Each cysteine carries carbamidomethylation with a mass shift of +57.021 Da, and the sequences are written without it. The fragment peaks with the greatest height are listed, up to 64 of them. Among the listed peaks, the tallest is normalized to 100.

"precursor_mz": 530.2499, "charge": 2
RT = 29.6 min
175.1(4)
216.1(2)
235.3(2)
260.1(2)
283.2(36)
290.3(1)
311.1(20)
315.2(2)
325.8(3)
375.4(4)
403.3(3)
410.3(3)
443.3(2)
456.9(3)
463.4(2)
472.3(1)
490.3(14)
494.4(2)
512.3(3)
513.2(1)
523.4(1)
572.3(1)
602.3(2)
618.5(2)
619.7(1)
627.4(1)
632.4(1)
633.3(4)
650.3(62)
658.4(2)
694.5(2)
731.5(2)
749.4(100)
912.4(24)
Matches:
#1 FYVCSLDR [high, 99%]
Modified residues: only the fixed ones; Monoisotopic mass: 1058.4855 Da; Precursor neutral mass: 1058.485 Da; Residues whose order the peaks leave open: L6-D7
What each peak is: 175.1 (y1) | 283.2 (a2) | 311.1 (b2) | 325.8 (y5++) | 375.4 (y6++) | 403.3 (y3) | 410.3 (b3) | 456.9 (y7++) | 490.3 (y4) | 633.3 (y5-NH3) | 650.3 (y5) | 749.4 (y6) | 912.4 (y7)

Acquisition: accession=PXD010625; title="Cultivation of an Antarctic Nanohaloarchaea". The sample: run type: fraction series; organism: Candidatus Nanohaloarchaeum antarcticus with Halorubrum lacusprofundi (enrichment co-culture); material: cells (whole cell protein extract); extract: SDS-PAGE gel slice, in-gel trypsin digest; fraction: gel slice 175-315 kDa. enzyme=trypsin. For these measurements the instrument was Orbitrap Fusion Lumos. Fragment masses are of low resolution, good to about 0.5 m/z.